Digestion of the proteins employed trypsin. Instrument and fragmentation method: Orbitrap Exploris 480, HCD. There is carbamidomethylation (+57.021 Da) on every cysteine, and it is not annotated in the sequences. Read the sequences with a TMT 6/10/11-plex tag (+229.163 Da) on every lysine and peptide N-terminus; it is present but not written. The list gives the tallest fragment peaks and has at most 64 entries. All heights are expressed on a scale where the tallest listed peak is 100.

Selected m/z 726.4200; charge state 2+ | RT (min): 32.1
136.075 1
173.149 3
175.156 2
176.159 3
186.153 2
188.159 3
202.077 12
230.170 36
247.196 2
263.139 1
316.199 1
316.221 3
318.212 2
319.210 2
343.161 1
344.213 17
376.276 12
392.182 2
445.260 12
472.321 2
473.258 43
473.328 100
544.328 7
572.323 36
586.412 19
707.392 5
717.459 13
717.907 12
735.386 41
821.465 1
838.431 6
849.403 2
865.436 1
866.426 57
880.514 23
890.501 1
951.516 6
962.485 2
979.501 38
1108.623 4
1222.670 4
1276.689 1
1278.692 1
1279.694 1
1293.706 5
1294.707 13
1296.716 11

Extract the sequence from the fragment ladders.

Precursor record: m/z 726.4200 | charge 2+ | neutral mass 1450.825 Da.

y-ion series, C-terminus onward, starting at 19.018 (water plus a proton):
y1 376.276: +357.258 = K(+229.16)
y2 473.328: +97.052 = P
y3 586.412: +113.084 = L/I
y5 880.514: +294.102 = a gap that may be F + M(+15.99), or M + Y (this step gives no order)
y7 1108.623: +228.109 = a gap that may be D + L/I, or E + V, or M + P (this step gives no order)
From the last y ion to the whole peptide (MH+): 343.21 = N with the terminal +229.16

b ladder (N-terminus first), start = proton (1.007):
b1 344.213: +343.206 = N with the terminal +229.16
b2 473.258: +129.045 = E
b3 572.323: +99.065 = V
b4 735.386: +163.063 = Y
b5 866.426: +131.040 = M
The whole peptide (MH+ - H2O) lies 567.40 above the last b ion, matching an unresolved gap

Peptide: NEVYMLPK | calculated mass: 1450.826 Da. The masses do not tell L from I, so that choice is not read from the ladders.

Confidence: 99%
Peak identities:
m/z 136.075: imm. Y
m/z 230.170: tag ion
m/z 263.139: int. VY
m/z 316.221: a(1)
m/z 344.213: b(1)
m/z 376.276: y(1)
m/z 392.182: int. EVY
m/z 445.260: a(2)
m/z 473.258: b(2)
m/z 473.328: y(2)
m/z 544.328: a(3)
m/z 572.323: b(3)
m/z 586.412: y(3)
m/z 707.392: a(4)
m/z 717.907: precursor-17^2
m/z 735.386: b(4)
m/z 838.431: a(5)
m/z 849.403: b(5)-17
m/z 866.426: b(5)
m/z 880.514: y(5)
m/z 962.485: b(6)-17
m/z 1108.623: y(7)